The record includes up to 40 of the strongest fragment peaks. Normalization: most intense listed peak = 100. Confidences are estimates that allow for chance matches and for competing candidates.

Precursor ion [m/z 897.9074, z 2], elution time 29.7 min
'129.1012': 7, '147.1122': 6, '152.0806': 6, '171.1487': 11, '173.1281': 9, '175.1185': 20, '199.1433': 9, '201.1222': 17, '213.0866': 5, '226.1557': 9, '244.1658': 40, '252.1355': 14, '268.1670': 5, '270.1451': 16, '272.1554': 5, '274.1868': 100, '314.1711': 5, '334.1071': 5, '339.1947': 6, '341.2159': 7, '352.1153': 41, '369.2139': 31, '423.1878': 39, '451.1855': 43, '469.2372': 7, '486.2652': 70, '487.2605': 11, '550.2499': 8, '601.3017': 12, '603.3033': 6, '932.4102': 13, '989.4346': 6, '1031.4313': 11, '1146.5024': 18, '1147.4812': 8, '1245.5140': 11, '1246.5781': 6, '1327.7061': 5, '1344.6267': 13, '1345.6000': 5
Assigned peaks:
VV-CO internal	171.1487
a2	173.1281
y1	175.1185
VV internal	199.1433
b2	201.1222
DP internal	213.0866
y2	274.1868
VVD internal	314.1711
b3-H2O	334.1071
b3	352.1153
a4	423.1878
b4	451.1855
y4-NH3	469.2372
y4	486.2652
b5	550.2499
y5	601.3017
y8	932.4102
y10	1146.5024
y12	1344.6267
Interpretation: VTC[Trioxidation]VVVDVSEDDPDVR [high]
PTMs: trioxidation on C3; Molecular formula: C72H119N19O32S; Calculated monoisotopic mass: 1793.7989 Da; Precursor mass error: +0.7 ppm; Bonds covered: 10 of 15; Protein: MAb 110 heavy chain (HC, A0A0F7QZE4); Species: Mus musculus; Measured neutral mass: 1793.800 Da

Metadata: Organism(s): Mus musculus. Digestion of the proteins employed trypsin. Precursors were fragmented using HCD; instrument: LTQ Orbitrap Velos.